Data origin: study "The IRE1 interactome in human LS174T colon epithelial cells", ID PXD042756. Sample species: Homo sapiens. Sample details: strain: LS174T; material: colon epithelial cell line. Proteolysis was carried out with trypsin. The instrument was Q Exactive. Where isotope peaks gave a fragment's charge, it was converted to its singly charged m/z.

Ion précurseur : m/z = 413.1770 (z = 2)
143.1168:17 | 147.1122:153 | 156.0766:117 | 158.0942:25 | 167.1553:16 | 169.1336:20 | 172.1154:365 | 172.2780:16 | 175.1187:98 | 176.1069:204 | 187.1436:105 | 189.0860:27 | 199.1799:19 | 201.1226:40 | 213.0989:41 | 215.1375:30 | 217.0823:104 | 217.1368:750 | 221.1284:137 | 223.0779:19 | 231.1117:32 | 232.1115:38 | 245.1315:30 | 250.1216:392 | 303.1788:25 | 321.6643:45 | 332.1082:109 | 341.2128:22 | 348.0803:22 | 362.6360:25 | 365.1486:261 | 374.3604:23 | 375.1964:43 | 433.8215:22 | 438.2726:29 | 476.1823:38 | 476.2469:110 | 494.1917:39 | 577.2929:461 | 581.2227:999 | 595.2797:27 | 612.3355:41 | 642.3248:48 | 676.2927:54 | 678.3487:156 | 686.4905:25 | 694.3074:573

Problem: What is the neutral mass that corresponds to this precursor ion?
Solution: 824.339 Da, obtained as 2 × (m/z − 1.00728).

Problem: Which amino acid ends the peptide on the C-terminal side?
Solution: Lysine, K.

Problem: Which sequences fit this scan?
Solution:
* MLSEDCK	0.99

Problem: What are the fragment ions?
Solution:
  147.1122 y1
  250.1216 y2
  365.1486 y3
  494.1917 y4
  581.2227 y5
  694.3074 y6
  245.1315 b2
  232.1115 y2-H2O
  476.1823 y4-H2O
  676.2927 y6-H2O
  217.1368 a2
  189.0860 int(SE-CO)
  201.1226 int(LS)
  217.0823 int(SE)
  332.1082 int(SED)

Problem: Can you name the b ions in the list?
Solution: b2.